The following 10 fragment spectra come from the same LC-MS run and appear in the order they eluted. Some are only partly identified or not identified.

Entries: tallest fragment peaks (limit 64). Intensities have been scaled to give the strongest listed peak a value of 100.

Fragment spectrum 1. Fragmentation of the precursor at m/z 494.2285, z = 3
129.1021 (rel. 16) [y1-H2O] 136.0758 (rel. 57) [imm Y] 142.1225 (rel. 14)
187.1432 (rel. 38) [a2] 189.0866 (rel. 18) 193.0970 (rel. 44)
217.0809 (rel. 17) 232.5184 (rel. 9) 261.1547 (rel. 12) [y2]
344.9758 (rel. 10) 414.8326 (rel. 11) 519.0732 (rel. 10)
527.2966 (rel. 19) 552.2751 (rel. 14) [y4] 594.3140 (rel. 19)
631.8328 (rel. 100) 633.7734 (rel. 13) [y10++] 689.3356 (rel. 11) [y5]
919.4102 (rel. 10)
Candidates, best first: {"LTSEMTEHYQNK": "90%"}
Molecular formula: C62H97N17O23S | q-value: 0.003

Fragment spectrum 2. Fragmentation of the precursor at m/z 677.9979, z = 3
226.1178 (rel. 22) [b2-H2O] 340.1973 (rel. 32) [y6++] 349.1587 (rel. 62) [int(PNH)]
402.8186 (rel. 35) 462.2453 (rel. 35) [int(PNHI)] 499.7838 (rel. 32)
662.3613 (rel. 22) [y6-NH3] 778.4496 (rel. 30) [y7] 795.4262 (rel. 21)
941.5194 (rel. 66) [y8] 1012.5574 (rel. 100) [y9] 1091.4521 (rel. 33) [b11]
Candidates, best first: {"DKEATDGM(ox)GVAYVPNHIAK": "60%"}

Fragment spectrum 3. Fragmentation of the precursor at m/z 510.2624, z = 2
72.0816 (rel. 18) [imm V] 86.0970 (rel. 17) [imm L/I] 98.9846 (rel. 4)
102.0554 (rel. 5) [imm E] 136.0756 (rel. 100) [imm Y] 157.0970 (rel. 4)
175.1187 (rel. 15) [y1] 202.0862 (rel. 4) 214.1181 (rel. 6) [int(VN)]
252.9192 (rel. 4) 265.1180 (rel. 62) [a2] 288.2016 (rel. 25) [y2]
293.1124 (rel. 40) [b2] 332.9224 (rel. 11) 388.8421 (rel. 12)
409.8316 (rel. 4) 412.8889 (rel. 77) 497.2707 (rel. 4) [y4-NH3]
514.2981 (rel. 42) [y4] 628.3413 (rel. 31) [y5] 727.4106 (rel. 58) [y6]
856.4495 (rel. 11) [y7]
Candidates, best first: {"YEVNPELR": "99%"}
Molecular formula: C45H70N12O15 | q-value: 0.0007

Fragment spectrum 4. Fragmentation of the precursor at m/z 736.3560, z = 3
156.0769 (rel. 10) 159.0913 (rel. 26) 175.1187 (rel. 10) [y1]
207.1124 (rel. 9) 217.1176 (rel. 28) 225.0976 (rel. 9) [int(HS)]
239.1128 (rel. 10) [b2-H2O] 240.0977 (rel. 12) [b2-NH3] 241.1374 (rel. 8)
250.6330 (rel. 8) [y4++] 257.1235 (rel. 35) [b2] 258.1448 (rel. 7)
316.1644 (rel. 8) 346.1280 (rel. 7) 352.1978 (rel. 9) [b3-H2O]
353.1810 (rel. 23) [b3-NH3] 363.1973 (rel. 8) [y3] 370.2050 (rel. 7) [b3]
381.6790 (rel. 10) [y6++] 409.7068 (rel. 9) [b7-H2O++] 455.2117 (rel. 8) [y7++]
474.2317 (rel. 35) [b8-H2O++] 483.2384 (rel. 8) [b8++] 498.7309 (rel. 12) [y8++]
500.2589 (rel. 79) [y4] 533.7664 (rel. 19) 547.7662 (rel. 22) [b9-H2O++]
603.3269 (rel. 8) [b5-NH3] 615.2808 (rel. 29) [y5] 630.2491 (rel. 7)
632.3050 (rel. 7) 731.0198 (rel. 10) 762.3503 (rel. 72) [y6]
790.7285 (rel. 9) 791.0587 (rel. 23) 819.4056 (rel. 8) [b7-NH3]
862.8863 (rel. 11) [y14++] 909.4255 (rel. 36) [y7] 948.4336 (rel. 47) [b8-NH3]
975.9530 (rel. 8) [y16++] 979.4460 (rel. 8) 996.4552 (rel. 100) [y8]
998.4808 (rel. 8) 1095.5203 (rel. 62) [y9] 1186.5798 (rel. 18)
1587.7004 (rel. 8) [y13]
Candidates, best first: {"QQILHSEEFVSFFDHSTR": "99%"}
Molecular formula: C99H143N27O31 | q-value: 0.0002

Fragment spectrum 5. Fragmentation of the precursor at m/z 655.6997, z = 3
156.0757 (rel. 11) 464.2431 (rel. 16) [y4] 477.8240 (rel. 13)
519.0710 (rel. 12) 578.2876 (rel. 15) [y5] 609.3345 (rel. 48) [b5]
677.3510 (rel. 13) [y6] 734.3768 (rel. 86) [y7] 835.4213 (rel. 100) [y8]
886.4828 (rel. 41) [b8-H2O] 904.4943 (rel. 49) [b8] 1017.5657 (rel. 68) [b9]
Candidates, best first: {"KGLFYPPTLITGVNTTSR": "90%"}
Molecular formula: C90H145N23O26 | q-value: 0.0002

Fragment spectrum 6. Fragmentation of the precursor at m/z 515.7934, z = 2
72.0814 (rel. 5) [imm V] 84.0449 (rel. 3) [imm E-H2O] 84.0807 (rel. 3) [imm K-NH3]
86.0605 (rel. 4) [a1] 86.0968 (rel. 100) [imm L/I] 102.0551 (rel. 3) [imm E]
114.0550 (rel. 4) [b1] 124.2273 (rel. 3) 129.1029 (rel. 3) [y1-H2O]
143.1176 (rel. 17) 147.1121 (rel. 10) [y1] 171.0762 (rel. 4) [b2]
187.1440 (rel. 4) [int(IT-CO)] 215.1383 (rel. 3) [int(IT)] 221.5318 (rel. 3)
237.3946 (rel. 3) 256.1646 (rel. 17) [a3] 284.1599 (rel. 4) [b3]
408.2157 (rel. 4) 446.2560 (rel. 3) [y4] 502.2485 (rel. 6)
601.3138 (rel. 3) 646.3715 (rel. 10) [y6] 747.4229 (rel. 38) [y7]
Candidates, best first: {"(ac)-AGITSLEAVK": "99%"}
Molecular formula: C45H79N11O16 | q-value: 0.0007

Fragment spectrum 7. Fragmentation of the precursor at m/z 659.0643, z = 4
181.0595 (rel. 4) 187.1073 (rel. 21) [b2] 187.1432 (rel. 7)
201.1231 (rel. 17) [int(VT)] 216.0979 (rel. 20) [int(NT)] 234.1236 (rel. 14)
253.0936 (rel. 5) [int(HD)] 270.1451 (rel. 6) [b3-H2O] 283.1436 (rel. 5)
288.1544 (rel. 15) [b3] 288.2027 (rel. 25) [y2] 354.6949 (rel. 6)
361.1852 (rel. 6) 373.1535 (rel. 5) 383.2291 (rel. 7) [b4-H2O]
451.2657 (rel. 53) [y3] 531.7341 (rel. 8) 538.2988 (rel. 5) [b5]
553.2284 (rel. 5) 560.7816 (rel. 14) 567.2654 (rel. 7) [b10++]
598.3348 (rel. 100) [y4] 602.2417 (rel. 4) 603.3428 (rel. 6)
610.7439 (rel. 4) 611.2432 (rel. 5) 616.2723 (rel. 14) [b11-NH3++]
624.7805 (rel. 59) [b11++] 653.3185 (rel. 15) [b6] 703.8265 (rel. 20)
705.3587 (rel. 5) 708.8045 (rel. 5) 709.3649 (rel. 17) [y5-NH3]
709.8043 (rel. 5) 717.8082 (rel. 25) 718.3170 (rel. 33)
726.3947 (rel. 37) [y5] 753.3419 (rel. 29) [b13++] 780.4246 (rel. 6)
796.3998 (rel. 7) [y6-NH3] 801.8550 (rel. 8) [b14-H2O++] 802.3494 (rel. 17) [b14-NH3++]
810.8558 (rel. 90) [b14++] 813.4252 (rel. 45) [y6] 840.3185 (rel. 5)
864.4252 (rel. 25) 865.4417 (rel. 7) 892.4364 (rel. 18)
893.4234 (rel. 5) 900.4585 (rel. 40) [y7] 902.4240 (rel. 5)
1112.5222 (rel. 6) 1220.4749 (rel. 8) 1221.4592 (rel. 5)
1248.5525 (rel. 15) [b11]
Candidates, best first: {"SVTIHDQHNTDWADLSSQFYLR": "99%"}
Molecular formula: C116H169N33O38 | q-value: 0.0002

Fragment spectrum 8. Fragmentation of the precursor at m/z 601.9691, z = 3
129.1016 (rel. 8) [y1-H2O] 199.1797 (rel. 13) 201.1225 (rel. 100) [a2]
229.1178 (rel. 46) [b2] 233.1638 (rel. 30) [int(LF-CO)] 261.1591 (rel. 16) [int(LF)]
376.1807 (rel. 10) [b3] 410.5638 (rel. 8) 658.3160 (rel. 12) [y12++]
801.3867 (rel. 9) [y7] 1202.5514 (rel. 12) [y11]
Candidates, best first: {"DLFLIASNEHDLSMAK": "90%"}
Molecular formula: C79H126N20O26S | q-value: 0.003 | Source protein: DCC-interacting protein 13-beta (appl2.L, Q642Q2) | Protein's organism: Xenopus laevis

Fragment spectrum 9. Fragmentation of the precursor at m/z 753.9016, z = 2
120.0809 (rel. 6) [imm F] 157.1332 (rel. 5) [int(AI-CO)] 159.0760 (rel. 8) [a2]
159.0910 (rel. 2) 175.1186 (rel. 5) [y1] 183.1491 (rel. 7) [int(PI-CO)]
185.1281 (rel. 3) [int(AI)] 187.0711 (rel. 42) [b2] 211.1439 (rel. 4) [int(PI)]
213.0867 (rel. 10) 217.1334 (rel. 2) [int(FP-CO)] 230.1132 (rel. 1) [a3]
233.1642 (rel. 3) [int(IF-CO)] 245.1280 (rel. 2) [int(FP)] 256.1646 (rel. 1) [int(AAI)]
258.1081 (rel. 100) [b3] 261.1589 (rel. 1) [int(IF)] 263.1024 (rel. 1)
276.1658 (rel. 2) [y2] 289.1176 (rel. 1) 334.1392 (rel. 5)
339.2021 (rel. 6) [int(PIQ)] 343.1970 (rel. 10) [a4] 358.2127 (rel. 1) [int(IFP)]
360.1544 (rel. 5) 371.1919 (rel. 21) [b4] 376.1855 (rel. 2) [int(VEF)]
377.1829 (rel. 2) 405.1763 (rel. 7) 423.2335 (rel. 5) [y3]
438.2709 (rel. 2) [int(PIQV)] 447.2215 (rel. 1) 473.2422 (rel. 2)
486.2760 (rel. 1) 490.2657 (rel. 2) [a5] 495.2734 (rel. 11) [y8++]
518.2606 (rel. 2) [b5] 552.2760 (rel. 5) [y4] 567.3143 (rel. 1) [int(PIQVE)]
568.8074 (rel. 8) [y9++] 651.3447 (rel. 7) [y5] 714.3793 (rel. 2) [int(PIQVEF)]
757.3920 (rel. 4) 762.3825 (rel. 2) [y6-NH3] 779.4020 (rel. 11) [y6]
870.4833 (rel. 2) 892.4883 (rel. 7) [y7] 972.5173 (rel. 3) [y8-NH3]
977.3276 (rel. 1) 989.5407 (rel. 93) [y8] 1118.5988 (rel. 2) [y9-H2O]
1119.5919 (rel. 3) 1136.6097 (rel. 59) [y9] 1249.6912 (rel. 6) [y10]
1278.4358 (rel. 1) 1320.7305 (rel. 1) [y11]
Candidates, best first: {"DAAIFPIQVEFTR": "99%"}
Molecular formula: C70H107N17O20 | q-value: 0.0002

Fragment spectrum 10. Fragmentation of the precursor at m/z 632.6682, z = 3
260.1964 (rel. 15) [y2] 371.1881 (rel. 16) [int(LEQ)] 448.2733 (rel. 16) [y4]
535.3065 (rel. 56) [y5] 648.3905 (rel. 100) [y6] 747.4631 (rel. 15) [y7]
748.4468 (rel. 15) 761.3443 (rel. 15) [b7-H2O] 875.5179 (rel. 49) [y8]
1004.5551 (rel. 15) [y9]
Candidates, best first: {"ISQDTSFLEQVLSSTIK": "90%"}
Molecular formula: C83H138N20O30 | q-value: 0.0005

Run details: Sample source (organism): Xenopus laevis. Enzyme: trypsin. Data were collected on Q Exactive Plus.